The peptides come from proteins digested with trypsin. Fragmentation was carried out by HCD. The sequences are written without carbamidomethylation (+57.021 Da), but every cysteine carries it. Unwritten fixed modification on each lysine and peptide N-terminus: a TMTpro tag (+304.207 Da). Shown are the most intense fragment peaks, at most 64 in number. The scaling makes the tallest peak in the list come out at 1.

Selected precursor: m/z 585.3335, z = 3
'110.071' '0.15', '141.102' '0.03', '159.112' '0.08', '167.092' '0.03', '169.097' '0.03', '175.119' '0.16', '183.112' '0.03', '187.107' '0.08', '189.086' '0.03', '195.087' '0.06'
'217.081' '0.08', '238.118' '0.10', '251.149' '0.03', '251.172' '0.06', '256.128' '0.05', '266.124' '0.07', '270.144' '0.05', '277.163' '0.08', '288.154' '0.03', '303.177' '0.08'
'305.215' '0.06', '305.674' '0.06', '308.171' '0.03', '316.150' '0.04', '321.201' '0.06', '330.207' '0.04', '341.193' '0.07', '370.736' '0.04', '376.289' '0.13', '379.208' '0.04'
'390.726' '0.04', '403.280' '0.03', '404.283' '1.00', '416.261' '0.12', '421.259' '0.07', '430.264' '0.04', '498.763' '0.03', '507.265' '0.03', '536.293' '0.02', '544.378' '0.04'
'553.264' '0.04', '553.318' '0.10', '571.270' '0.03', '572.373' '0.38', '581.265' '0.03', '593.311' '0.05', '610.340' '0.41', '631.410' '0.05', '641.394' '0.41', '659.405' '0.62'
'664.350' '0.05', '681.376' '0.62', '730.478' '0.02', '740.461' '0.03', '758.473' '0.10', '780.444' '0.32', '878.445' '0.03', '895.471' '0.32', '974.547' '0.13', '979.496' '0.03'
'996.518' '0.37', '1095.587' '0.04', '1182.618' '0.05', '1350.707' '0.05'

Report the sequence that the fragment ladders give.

Charge 3+ and m/z 585.3335 put the neutral mass of the precursor at 1752.979 Da.

Start at 19.018 (water plus a proton) and follow the y series from the C-terminus:
y1 175.119: +156.101 = R
y2 303.177: +128.058 = Q
y3 416.261: +113.084 = L/I
y4 553.318: +137.057 = H
y5 610.340: +57.022 = G
y6 681.376: +71.036 = A
y7 780.444: +99.068 = V
y8 895.471: +115.027 = D
y9 996.518: +101.047 = T
y10 1095.587: +99.069 = V
y11 1182.618: +87.031 = S
y13 1350.707: +168.089 = a gap, perhaps A + P
Last y ion to whole peptide (MH+): 403.28 = V with the terminal +304.21

From the N-terminus, the b series, with one proton (1.007) as its origin:
b1 404.283: +403.276 = V with the terminal +304.21
b3 572.373: +168.090 = a gap, perhaps A + P
b4 659.405: +87.032 = S
b5 758.473: +99.068 = V
b7 974.547: +216.074 = a gap, perhaps D + T, or E + S

These steps get as far as V[168.090 Da]SVTDVAGHLQR, leaving the gaps open. Read L as L or I.

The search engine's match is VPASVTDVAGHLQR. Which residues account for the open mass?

- PA: calculated 168.090, observed 168.090
The peptide's calculated mass is 1752.981 Da.

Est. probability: 0.99
Ions assigned:
b1+: 404.283
b4+: 659.405
y6+: 681.376
b4-H2O+: 641.394
y5+: 610.340
b3+: 572.373
y9+: 996.518
y7+: 780.444
y8+: 895.471
y1+: 175.119
Imm-H: 110.071
a1+: 376.289
b7+: 974.547
y3+: 416.261
b5+: 758.473
y4+: 553.318
PAS-H2O internal: 238.118
y4++: 277.163
TD internal: 217.081
SV internal: 187.107
SV-CO internal: 159.112
y2+: 303.177
AGH internal: 266.124
y6++: 341.193
y5++: 305.674
GH internal: 195.087
tag ion: 305.215
y6-NH3+: 664.350
y13+: 1350.707
PAS internal: 256.128
y5-NH3+: 593.311
a4+: 631.410
SVT-H2O internal: 270.144
y11+: 1182.618
HLQ internal: 379.208
VTD internal: 316.150
a3+: 544.378
y7++: 390.726
y10+: 1095.587
GHL internal: 308.171
b5-H2O+: 740.461
PA internal: 169.097
y8-NH3+: 878.445
PA-CO internal: 141.102
PASVTD internal: 571.270
y9-NH3+: 979.496
SVT internal: 288.154
HL internal: 251.149
y9++: 498.763
GH-CO internal: 167.092
TD-CO internal: 189.086
a5+: 730.478
y4-NH3+: 536.293